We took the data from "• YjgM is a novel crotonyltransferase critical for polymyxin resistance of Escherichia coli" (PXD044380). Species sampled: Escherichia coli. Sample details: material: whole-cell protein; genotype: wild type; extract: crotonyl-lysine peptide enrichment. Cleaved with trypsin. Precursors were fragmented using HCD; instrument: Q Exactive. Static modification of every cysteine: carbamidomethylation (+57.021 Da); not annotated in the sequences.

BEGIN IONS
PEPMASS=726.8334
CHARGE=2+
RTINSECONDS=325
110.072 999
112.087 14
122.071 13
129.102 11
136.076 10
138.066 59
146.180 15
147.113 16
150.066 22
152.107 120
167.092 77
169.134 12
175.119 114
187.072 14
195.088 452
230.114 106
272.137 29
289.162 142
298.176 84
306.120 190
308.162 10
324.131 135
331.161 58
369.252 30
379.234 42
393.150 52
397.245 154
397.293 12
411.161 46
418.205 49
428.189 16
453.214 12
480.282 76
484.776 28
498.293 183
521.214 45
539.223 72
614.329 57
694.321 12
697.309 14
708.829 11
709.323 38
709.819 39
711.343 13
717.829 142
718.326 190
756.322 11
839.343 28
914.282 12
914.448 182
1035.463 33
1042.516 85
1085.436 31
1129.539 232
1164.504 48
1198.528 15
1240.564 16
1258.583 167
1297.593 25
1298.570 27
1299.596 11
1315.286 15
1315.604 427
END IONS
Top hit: HGESQWNK(+68.03)ENR, 99%
Precursor mass error: -1.3 ppm
Explained intensity: 76%
Bonds covered: 9 of 10
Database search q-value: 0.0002
From protein: 2,3-bisphosphoglycerate-dependent phosphoglycerate mutase (gpmA, P62709)
Residues: 11-21
Taxon: Escherichia coli
Order not shown by the fragments: W6-N7
Ion assignments:
110.072 → imm. H
112.087 → imm. R-NH3
167.092 → a2
175.119 → y1
187.072 → int. GE
195.088 → b2
272.137 → y2-NH3
289.162 → y2
306.120 → b3-H2O
324.131 → b3
393.150 → b4-H2O
411.161 → b4
418.205 → y3
521.214 → b5-H2O
539.223 → b5
614.329 → y4
711.343 → y5-NH3
717.829 → parent-H2O++
718.326 → parent-NH3++
839.343 → b7
914.448 → y6
1035.463 → b8
1042.516 → y7
1129.539 → y8
1164.504 → b9
1240.564 → y9-H2O
1258.583 → y9
1297.593 → y10-H2O
1298.570 → y10-NH3
1315.604 → y10